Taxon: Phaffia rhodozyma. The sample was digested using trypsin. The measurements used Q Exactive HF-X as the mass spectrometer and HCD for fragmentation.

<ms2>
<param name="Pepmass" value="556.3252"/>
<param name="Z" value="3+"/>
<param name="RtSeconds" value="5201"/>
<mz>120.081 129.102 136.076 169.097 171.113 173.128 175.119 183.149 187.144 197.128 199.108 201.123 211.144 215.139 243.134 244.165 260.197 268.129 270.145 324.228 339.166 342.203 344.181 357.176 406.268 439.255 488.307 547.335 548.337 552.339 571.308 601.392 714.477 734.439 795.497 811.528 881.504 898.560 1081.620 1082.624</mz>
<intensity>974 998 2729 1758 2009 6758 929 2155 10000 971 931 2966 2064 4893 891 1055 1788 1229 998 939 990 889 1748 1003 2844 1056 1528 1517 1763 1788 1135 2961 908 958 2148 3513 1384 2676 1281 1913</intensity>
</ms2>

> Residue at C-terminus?
Lysine [K].

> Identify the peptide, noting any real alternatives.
{"TLEINPTSPIIVELK": "99%"}

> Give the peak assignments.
{"y(1)-H2O": 129.102, "int(PT-CO)": 171.113, "int(PI-CO)": 183.149, "a(2)": 187.144, "b(2)-H2O": 197.128, "int(PT)": 199.108, "int(PI)": 211.144, "b(2)": 215.139, "int(LE)": 243.134, "y(2)": 260.197, "int(PII)": 324.228, "int(EIN-H2O)": 339.166, "int(IVE)": 342.203, "b(3)": 344.181, "int(EIN)": 357.176, "y(7)(2+)": 406.268, "b(4)-H2O": 439.255, "y(4)": 488.307, "int(PIIVE)": 552.339, "b(5)": 571.308, "y(5)": 601.392, "y(6)": 714.477, "y(7)": 811.528, "y(8)": 898.560}

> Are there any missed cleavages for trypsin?
Missed cleavages: none.

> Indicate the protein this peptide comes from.
Heat shock protein 90 (A0A0F7SUB3), residues 579 to 593.

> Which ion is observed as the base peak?
What appears at m/z 187.144 is a(2), namely the first 2 residues (TL), charge 1+, minus CO.

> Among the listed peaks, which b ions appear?
b2, b3 and b5.